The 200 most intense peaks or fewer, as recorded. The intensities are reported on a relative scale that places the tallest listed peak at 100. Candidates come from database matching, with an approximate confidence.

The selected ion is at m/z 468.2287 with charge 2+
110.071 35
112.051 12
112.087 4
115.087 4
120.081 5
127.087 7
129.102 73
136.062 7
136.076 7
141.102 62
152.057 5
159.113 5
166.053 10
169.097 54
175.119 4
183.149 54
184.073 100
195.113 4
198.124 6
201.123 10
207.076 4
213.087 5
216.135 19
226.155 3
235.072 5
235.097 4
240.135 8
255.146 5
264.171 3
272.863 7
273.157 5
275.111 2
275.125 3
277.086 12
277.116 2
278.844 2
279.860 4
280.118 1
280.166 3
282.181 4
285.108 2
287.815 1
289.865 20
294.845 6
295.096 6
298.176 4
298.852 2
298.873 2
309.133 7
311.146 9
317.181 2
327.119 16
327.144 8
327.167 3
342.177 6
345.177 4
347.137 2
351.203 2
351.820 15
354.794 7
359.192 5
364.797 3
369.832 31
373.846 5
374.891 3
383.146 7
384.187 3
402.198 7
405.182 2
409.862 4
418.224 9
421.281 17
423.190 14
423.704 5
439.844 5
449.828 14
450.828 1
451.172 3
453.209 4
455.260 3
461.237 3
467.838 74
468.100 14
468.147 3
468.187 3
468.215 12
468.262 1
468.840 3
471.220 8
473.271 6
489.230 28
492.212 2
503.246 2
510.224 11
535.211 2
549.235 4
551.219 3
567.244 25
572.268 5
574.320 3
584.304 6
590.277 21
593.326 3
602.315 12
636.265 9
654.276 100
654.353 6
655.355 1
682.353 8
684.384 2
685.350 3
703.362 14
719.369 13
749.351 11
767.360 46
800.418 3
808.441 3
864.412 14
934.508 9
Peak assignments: 141.102 is a_2; 166.053 is y_1; 169.097 is b_2; 255.146 is int(GSK-H2O); 264.171 is b_3-H2O; 273.157 is int(GSK); 277.086 is y_2-H2O; 280.166 is int(PLS-H2O); 282.181 is b_3; 295.096 is y_2; 298.176 is int(PLS); 327.167 is int(SKE-H2O); 345.177 is int(SKE); 351.203 is b_4-H2O; 359.192 is y_3-CH4SO; 384.187 is y_7^2; 402.198 is int(GSKE); 405.182 is y_3-H2O; 423.190 is y_3; 423.704 is y_8-H2O^2; 492.212 is y_4-H2O; 503.246 is y_5-CH4SO; 510.224 is y_4; 549.235 is y_5-H2O; 567.244 is y_5; 590.277 is y_6-CH4SO; 636.265 is y_6-H2O; 654.276 is y_6; 703.362 is y_7-CH4SO; 749.351 is y_7-H2O; 767.360 is y_7; 800.418 is y_8-CH4SO; 864.412 is y_8
Interpretation: APLSGSKEM[+15.9949]
Confidence in the match: very high, 99%
Runners-up: none
Calculated monoisotopic mass: 934.4430 Da
Precursor error: -0.1 ppm
Bond coverage: 8 of 8
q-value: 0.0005
Protein: Pre-mRNA-splicing factor SLU7 (SLU7, O95391)
Protein positions: 12-20
Species: Homo sapiens
Precursor neutral mass: 934.443 Da
Order taken from the database: none

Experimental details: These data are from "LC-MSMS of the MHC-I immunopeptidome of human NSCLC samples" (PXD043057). The sample was taken from Homo sapiens. Sample conditions: material: lung tumor tissue; clinical group: non-small cell lung carcinoma; extract: MHC class I immunoprecipitation (W6/32), eluted peptides. Was there a digestion step? No, the peptides were measured without protease treatment. Run on orbitrap.